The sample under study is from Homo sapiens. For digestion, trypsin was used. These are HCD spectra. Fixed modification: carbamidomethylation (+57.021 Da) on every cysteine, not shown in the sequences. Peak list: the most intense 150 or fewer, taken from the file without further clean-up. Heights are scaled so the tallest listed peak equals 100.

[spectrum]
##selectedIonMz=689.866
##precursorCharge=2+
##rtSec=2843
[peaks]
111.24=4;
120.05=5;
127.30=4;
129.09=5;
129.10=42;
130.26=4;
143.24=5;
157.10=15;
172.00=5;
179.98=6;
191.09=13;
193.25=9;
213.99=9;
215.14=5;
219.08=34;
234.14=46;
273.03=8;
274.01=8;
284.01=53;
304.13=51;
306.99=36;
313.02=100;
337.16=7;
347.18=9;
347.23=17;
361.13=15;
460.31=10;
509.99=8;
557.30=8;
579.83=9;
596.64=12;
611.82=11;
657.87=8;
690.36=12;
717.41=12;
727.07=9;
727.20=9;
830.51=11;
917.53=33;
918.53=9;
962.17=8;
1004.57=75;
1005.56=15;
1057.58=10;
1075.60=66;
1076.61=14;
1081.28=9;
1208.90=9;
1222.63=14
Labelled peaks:
mz,ion
234.14,y2 +SK
347.23,y3 +I
460.31,y4 +L
717.41,y6 +QE
830.51,y7 +L
917.53,y8 +S
1004.57,y9 +S
1075.60,y10 +A
1222.63,y11 +M(ox)
611.82,y11^2+
157.10,b2 +GV
304.13,b3 +M(ox)
1057.58,y10-H2O
579.83,y11-CH4SO^2+
129.10,a2
657.87,precursor-CH4SO^2+
191.09,internal M(ox)A-CO
219.08,internal M(ox)A
918.53,y8 13C
1076.61,y10 13C
Putative peptide: GVM(ox)ASSLQELISK [0.99]
Modifications: oxidation on M3 | Cleavages seen: 9 of 12 | Protein match: Lipid transferase CIDEA (CIDEA, O60543) | Order not fixed by the main ion series: G1-V2, Q8-E9, S12-K13